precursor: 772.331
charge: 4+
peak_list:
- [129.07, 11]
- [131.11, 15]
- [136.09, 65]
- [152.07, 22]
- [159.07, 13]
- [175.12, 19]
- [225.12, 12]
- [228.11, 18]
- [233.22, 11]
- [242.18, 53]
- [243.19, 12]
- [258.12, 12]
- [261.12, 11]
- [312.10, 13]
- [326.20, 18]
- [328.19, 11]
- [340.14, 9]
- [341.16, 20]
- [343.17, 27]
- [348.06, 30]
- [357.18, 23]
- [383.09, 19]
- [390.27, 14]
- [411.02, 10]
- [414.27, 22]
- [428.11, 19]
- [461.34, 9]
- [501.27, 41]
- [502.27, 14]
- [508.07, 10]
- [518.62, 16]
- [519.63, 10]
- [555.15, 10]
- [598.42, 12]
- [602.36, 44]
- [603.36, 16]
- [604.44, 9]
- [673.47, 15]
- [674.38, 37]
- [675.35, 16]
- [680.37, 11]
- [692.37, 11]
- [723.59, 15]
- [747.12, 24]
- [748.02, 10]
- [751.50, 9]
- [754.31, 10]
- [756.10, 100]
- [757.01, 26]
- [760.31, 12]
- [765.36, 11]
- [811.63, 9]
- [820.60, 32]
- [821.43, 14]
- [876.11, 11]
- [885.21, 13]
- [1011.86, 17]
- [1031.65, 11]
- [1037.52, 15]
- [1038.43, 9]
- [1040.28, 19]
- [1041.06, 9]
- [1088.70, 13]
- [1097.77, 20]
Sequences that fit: no reliable match
Neutral mass: 3085.295 Da

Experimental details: The biological source of the sample is Mus musculus. Mass spectrometer: Orbitrap Fusion Lumos. Fragment masses are of low resolution, good to about 0.5 m/z.